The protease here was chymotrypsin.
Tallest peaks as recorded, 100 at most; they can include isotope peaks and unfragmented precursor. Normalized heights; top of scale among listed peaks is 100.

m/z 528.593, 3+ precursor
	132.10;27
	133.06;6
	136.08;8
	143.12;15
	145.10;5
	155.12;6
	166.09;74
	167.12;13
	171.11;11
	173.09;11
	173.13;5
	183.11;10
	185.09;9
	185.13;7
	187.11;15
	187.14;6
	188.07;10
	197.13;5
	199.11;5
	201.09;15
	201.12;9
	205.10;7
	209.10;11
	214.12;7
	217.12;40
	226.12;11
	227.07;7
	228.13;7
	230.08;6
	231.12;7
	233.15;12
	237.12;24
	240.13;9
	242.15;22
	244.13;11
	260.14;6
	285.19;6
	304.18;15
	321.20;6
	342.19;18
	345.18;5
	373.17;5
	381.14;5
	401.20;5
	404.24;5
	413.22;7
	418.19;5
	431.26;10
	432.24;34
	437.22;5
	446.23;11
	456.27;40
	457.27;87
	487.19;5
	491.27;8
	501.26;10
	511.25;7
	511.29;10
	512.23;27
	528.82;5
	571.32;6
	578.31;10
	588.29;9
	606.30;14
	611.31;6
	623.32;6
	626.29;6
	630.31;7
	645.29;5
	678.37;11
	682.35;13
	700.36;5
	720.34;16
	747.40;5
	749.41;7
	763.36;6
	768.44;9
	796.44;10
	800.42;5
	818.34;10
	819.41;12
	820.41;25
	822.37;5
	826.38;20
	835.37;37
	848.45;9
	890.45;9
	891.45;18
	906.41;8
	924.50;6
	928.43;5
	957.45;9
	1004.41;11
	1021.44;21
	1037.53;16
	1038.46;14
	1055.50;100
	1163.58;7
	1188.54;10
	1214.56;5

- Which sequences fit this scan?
  1. RFQSSNDADKTTTL	99%

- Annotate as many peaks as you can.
  132.10: y1; 233.15: y2; 304.18: b2; 404.24: a3; 418.19: b7²⁺; 432.24: b3; 501.26: b4-H2O; 578.31: a5; 588.29: b5-H2O; 606.30: b5; 678.37: y6; 720.34: b6; 749.41: y7; 818.34: b7-NH3; 835.37: b7; 906.41: b8; 1004.41: b9-NH3; 1021.44: b9

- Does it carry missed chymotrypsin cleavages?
  Missed cleavage count: 1; located after F2.

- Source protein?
  Endoplasmin homolog (enpl-1, Q22235), residues 488 to 501.

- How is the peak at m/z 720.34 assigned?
  m/z 720.34 is b6: the first 6 residues (RFQSSN), charge 1+.